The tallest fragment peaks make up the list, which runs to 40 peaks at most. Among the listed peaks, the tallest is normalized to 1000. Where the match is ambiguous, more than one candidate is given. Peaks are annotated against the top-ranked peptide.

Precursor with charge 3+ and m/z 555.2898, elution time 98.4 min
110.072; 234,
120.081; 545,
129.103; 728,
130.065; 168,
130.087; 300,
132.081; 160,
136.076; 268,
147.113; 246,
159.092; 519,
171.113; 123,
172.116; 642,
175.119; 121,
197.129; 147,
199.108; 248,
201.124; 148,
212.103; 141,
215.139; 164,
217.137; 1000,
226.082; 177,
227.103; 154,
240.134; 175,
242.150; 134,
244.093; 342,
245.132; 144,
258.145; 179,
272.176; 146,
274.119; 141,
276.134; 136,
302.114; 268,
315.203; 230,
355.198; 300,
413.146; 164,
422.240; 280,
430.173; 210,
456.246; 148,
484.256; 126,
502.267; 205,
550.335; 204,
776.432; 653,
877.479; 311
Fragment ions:
mz,ion
147.113,y1 +K
422.240,y3 +FQ
550.335,y4 +K
776.432,y6 +PE
877.479,y7 +T
245.132,b2 +ML
129.103,y1-H2O
130.087,y1-NH3
258.145,y2-NH3
217.137,a2
171.113,TP-CO internal
197.129,IT-H2O internal
199.108,TP internal
215.139,IT internal
227.103,PE internal
242.150,LQ internal
244.093,QD internal
274.119,DW-CO internal
276.134,FQ internal
302.114,DW internal
355.198,PEK internal
430.173,QDW internal
456.246,TPEK internal
502.267,PEKF internal
120.081,imm(F)
159.092,imm(W)
First choice: MLQDWITPEKFQK
Match confidence: 99%
Not ruled out: nothing close
Mods: none
Chemical formula: C77H118N18O21S
Mass error: +2.2 ppm
Explained intensity: 73%
Bond coverage: 6 of 12
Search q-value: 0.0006
Species: Mus musculus
Observed mass: 1662.848 Da

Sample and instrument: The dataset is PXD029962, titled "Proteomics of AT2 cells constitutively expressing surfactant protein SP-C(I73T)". The material is from Mus musculus. AT2 cells isolated, proteins extracted by MPLEx, reduced, alkylated, trypsin digested, C18 desalted; nanoLC (70 cm C18) on Q Exactive HF-X, data-dependent HCD, label-free. Sample details: strain: C57BL/6J; material: isolated lung alveolar type 2 cells; genotype: Sftpc I73T knock-in (I73T/CreERT). For digestion, trypsin was used. The technique used to fragment the peptides was HCD.